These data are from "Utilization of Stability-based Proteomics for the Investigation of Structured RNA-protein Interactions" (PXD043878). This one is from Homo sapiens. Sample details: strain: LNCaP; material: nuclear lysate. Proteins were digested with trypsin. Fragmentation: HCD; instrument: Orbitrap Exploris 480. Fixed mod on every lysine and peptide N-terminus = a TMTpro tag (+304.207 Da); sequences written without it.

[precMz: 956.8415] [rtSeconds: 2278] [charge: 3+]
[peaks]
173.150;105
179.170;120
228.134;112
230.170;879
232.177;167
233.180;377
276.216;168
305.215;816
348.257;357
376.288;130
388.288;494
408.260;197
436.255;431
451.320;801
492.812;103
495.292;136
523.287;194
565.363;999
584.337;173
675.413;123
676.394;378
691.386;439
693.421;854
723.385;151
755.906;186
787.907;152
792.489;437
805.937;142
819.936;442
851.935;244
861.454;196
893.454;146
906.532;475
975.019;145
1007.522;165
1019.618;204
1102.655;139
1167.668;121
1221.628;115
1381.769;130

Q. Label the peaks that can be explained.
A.
451.320  y1
565.363  y2
693.421  y3
792.489  y4
906.532  y5
1019.618  y6
436.255  b1
523.287  b2
723.385  b7^2
787.907  b8^2
851.935  b9^2
675.413  y3-H2O
676.394  y3-NH3
1102.655  y7-CH4SO
1167.668  b5-CH4SO
1381.769  b7-CH4SO
408.260  a1
495.292  a2
228.134  int. LN
305.215  cleaved tag

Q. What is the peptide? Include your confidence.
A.
* MSM(ox)KEVDEQM(ox)LNVQNK 98%

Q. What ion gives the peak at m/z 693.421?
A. The ion y3 gives the peak at m/z 693.421; it corresponds to the last 3 residues (QNK), charge 1+.

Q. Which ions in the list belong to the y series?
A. y1, y2, y3, y4, y5 and y6.

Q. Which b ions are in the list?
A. b1, b2, b7, b8 and b9.